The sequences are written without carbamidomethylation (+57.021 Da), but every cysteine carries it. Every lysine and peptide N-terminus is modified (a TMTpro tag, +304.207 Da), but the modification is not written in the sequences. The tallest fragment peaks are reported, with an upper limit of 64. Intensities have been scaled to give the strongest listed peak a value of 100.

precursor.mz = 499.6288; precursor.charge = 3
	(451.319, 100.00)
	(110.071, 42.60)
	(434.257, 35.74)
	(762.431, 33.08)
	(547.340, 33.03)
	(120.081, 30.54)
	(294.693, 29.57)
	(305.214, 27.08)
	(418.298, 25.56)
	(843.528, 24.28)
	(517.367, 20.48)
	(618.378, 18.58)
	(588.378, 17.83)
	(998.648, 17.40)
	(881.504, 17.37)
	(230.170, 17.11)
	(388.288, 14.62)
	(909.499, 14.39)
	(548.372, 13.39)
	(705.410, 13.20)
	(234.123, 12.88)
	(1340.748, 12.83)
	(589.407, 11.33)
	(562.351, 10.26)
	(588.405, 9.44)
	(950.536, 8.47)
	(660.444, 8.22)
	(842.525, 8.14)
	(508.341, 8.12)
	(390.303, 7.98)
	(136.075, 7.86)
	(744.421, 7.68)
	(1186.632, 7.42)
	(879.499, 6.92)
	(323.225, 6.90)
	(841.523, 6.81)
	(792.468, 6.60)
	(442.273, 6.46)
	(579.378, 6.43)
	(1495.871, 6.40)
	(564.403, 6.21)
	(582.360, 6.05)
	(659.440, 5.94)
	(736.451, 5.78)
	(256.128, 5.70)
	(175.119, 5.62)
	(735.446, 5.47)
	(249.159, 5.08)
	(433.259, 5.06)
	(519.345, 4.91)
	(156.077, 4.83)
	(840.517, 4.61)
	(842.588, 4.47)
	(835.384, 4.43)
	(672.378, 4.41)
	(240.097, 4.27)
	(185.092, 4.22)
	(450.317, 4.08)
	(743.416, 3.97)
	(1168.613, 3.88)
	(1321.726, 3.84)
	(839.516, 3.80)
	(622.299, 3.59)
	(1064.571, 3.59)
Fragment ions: 110.071 imm H, 120.081 imm F, 294.693 y2++, 305.214 cleaved tag, 434.257 b1+, 451.319 y1+, 519.345 a2+, 547.340 b2+, 588.378 y2+, 618.378 b3+, 705.410 b4+, 735.446 y3+, 744.421 b5-H2O+, 762.431 b5+, 792.468 y4+, 879.499 y5+, 881.504 a6+, 909.499 b6+, 950.536 y6+
Plausible peptides:
1. EIASGFHK (0.99)
Chemical formula: C56[13C]14H111N13[15N]4O18
Monoisotopic mass: 1495.8644 Da
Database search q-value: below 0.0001
From protein: Membrane-bound acylglycerophosphatidylinositol O-acyltransferase MBOAT7 (Mboat7, Q8CHK3)
Residues whose order the peaks leave open: none

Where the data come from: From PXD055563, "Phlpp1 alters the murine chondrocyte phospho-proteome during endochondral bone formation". This sample is of Mus musculus origin. The sample: material: chondrocytes; extract: total protein (unenriched); fraction: 09. Enzyme: trypsin. MS used: Orbitrap Fusion Lumos.